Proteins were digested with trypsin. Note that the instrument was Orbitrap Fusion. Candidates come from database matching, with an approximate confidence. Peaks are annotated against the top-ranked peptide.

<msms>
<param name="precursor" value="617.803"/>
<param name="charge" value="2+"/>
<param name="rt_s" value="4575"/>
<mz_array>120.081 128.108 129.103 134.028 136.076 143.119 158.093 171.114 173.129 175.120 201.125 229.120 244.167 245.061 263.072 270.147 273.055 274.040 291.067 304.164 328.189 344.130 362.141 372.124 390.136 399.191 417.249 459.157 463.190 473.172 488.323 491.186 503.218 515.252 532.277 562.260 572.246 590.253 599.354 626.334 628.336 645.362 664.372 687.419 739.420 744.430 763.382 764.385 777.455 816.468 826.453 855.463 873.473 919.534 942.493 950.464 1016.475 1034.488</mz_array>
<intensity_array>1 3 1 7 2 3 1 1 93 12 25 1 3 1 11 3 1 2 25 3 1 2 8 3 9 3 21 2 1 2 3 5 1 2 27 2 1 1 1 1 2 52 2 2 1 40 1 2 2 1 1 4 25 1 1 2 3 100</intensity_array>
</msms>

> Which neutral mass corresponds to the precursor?
1233.591 Da, where the mass equals 2 times (m/z − 1.00728).

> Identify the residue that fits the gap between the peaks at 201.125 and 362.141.
Gap of 161.016 observed, consistent with residue mass 161.015 for cysteine (C) with carboxymethylation.

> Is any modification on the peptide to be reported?
Yes, it is modified: carboxymethylation on C3.

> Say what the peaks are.
175.120 (y1); 304.164 (y2); 417.249 (y3); 532.277 (y4); 645.362 (y5); 744.430 (y6); 873.473 (y7); 1034.488 (y8); 201.125 (b2); 362.141 (b3); 491.186 (b4); 590.253 (b5); 158.093 (y1-NH3); 515.252 (y4-NH3); 628.336 (y5-NH3); 855.463 (y7-H2O); 1016.475 (y8-H2O); 344.130 (b3-H2O); 473.172 (b4-H2O); 572.246 (b5-H2O); 173.129 (a2); 463.190 (a4); 562.260 (a5); 229.120 (internal EV); 263.072 (internal C(cm)E-CO); 273.055 (internal C(cm)E-H2O); 291.067 (internal C(cm)E); 328.189 (internal VLD); 372.124 (internal C(cm)EV-H2O); 390.136 (internal C(cm)EV); 503.218 (internal IC(cm)EV)

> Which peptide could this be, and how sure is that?
SIC(cm)EVLDLER - almost certain, 99%

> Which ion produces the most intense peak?
Peak at m/z 1034.488, assigned y8: the last 8 residues (CEVLDLER), charge 1+.

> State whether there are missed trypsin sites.
None present.

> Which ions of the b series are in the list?
b2, b3, b4 and b5.

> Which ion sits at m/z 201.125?
The ion b2 accounts for m/z 201.125: the first 2 residues (SI), charge 1+.